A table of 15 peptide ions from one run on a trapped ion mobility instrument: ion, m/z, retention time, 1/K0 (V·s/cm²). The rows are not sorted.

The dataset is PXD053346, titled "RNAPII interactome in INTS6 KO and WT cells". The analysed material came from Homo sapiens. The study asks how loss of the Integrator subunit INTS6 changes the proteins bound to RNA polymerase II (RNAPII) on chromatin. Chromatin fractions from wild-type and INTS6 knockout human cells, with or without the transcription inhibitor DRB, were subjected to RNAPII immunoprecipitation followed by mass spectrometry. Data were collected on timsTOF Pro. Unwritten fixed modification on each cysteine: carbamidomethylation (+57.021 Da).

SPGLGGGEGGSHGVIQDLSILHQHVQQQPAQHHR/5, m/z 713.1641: 22.7 min, 1/K0 0.939
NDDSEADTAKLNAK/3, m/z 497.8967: 8.6 min, 1/K0 0.808
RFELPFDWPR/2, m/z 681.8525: 35.6 min, 1/K0 0.916
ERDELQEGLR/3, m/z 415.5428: 14.4 min, 1/K0 0.726
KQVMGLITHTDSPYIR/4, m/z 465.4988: 20.9 min, 1/K0 0.786
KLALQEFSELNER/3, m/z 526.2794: 25.9 min, 1/K0 0.777
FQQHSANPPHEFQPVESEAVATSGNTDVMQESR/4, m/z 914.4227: 21.6 min, 1/K0 0.969
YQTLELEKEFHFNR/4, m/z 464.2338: 26.9 min, 1/K0 0.792
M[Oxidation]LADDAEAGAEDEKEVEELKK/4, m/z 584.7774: 18.7 min, 1/K0 0.829
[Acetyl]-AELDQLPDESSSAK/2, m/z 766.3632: 26.0 min, 1/K0 1.000
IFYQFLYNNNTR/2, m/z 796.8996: 31.8 min, 1/K0 1.020
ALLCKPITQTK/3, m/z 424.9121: 13.9 min, 1/K0 0.742
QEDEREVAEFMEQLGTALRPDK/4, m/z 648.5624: 41.3 min, 1/K0 0.905
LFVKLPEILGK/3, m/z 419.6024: 33.8 min, 1/K0 0.754
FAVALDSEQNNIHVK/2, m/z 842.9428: 21.9 min, 1/K0 1.104